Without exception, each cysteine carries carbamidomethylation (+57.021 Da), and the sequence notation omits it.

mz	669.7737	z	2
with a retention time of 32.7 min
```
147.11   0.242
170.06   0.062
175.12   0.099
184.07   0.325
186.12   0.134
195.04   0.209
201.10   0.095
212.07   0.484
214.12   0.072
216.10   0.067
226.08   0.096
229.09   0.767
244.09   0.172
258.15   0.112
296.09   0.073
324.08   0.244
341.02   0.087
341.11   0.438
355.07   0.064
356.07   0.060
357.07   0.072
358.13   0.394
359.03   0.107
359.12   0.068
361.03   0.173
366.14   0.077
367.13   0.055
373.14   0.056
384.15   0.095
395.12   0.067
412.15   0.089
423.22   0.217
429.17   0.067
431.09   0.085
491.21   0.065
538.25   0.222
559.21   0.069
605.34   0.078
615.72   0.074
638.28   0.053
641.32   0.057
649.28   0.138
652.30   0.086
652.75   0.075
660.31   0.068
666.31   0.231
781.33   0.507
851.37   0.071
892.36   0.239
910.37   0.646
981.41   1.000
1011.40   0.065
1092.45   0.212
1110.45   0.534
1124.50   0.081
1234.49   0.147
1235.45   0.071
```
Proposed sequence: NNEAEDQDFEK, confident, 99%
Elemental formula: C54H79N15O25 | Precursor mass error: -3.2 ppm | Cleavages seen: 8 of 10 | Observed mass: 1337.533 Da | Residues whose order the peaks leave open: F9-E10
Matched peaks:
147.11 y1
201.10 a2
212.07 b2-17
216.10 internal NE-28
226.08 internal NE-18
229.09 b2
244.09 internal NE
258.15 y2-18
341.11 b3-17
358.13 b3
359.12 internal DQD
412.15 b4-17
423.22 y3
429.17 b4
491.21 y8(2+)
538.25 y4
649.28 y5-17
666.31 y5
781.33 y6
892.36 y7-18
910.37 y7
981.41 y8
1092.45 y9-18
1110.45 y9

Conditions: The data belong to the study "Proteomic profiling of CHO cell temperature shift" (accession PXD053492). Species: Cricetulus griseus. The proteins had been digested by trypsin. The measurements used Orbitrap Eclipse as the mass spectrometer and HCD for fragmentation.